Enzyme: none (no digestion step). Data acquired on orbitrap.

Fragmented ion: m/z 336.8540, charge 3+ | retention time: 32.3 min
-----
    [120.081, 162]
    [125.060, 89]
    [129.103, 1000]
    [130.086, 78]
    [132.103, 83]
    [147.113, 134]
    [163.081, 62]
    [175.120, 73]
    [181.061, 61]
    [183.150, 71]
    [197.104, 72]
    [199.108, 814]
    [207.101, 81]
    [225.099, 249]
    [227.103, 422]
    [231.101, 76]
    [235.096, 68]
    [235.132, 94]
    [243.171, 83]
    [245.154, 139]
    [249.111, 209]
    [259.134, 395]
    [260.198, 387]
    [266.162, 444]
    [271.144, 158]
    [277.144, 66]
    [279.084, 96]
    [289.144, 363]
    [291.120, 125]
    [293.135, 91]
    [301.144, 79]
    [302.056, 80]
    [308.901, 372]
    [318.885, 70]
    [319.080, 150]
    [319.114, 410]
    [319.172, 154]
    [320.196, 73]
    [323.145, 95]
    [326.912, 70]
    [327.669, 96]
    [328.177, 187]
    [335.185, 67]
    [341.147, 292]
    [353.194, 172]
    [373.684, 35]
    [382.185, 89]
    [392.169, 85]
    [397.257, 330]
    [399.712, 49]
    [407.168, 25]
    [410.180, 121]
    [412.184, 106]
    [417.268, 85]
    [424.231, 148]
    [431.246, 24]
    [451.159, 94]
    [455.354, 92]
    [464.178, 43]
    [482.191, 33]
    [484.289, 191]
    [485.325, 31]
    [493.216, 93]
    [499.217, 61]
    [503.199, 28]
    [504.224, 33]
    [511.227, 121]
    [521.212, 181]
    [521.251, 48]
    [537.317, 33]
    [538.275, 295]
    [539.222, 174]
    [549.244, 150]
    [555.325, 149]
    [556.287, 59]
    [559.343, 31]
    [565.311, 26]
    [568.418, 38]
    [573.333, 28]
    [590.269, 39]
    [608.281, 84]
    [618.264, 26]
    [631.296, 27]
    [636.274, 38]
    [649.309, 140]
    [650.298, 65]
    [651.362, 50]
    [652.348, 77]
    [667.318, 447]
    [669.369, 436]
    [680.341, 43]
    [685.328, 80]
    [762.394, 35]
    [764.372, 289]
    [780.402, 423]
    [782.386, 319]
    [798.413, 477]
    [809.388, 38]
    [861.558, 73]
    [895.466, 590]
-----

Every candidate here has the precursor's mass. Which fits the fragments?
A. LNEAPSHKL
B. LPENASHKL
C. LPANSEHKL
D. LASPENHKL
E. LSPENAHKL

Result: B, LPENASHKL.

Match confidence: 0.99
Assignments: y(1)+ +L = 132.103, y(2)+ +K = 260.198, y(3)+ +H = 397.257, y(4)+ +S = 484.289, y(5)+ +A = 555.325, y(6)+ +N = 669.369, y(6)++ = 335.185, y(7)+ +E = 798.413, y(7)++ = 399.712, y(8)+ +P = 895.466, y(2)-NH3+ = 243.171, y(5)-H2O+ = 537.317, y(6)-H2O+ = 651.362, y(6)-NH3+ = 652.348, y(7)-H2O+ = 780.402, a(2)+ = 183.150, internal-PEN = 341.147, internal-SHK = 353.194, internal-NASH = 410.180, internal-PENA = 412.184, internal-ASHK = 424.231, internal-PENAS = 499.217, internal-PENASH = 636.274